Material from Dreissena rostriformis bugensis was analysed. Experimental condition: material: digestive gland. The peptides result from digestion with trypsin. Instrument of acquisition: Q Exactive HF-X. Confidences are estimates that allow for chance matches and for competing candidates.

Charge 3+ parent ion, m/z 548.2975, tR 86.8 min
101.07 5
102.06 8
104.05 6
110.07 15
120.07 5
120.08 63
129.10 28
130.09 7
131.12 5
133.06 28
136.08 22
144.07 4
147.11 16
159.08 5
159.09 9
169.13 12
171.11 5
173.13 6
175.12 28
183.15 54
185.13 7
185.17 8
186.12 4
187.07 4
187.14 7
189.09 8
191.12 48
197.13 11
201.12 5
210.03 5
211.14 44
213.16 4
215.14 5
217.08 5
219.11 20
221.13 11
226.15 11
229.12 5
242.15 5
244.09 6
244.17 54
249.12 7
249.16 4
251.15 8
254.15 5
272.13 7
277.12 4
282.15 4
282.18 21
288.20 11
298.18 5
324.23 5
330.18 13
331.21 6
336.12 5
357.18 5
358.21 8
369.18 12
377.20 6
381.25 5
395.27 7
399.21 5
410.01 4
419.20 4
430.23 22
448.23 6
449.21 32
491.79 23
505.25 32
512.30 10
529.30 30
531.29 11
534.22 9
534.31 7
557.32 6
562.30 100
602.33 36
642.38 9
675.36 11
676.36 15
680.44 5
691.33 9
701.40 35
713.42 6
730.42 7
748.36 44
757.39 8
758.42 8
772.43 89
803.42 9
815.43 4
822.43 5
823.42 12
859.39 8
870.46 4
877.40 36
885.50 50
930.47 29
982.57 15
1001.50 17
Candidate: RYEIPVGDALVGEPK (confidence 0.99)
Molecular formula: C74H119N19O23
Calculated monoisotopic mass: 1641.8726 Da
Mass error: -1.2 ppm
Matched intensity: 30%
Source protein: Uncharacterized protein (DPMN_094366, A0A9D4R1W3)
Location: 60-74
Measured neutral mass: 1641.871 Da
Order not fixed by the main ion series: R1-E3, G7-D8, G12-E13
Annotation:
immonium E 102.06
y1-H2O 129.10
y1-NH3 130.09
immonium Y 136.08
y1 147.11
y2-H2O 226.15
int. GDA 244.09
y2 244.17
int. PVG 254.15
int. VGD 272.13
b5++ 330.18
int. GDAL 357.18
int. PVGD 369.18
y4 430.23
b3 449.21
y5 529.30
a4 534.31
b4 562.30
y6 642.38
y7 713.42
a6 730.42
b6 758.42
b8 930.47
b9 1001.50